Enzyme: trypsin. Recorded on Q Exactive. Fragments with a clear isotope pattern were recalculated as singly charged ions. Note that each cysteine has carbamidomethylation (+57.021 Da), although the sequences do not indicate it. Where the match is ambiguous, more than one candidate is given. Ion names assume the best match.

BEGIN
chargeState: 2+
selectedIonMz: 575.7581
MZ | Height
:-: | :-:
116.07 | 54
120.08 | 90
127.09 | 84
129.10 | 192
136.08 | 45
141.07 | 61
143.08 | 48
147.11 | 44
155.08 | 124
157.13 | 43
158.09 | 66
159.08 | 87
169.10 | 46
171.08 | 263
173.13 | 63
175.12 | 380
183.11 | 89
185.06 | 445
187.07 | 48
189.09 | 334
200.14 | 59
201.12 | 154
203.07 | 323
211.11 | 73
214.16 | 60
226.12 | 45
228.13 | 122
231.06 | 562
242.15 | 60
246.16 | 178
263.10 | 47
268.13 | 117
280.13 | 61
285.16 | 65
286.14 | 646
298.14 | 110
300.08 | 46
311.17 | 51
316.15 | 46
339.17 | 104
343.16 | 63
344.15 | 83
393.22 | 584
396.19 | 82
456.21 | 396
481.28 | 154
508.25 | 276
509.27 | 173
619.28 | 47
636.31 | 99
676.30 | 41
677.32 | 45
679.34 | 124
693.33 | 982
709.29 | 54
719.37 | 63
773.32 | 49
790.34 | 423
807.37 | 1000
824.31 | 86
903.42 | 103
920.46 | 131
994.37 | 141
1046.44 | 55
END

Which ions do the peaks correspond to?
y(7) 807.37; y(6) 693.33; y(3) 393.22; b(2) 231.06; y(7)-17 790.34; y(1) 175.12; a(2) 203.07; y(4) 508.25; y(2) 246.16; y(8) 920.46; int LN 228.13; y(5) 636.31; imm(F) 120.08; b(3) 344.15; y(1)-17 158.09; int LNG 285.16; int DLN 343.16; int LN-28 200.14; y(5)-17 619.28; int DF 263.10; a(3) 316.15; y(6)-17 676.30

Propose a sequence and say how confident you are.
DDLNGQDFAR, 99%

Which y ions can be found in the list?
y1, y2, y3, y4, y5, y6, y7 and y8.

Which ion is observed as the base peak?
The identity of the m/z 807.37 peak is y(7): the last 7 residues (NGQDFAR), charge 1+.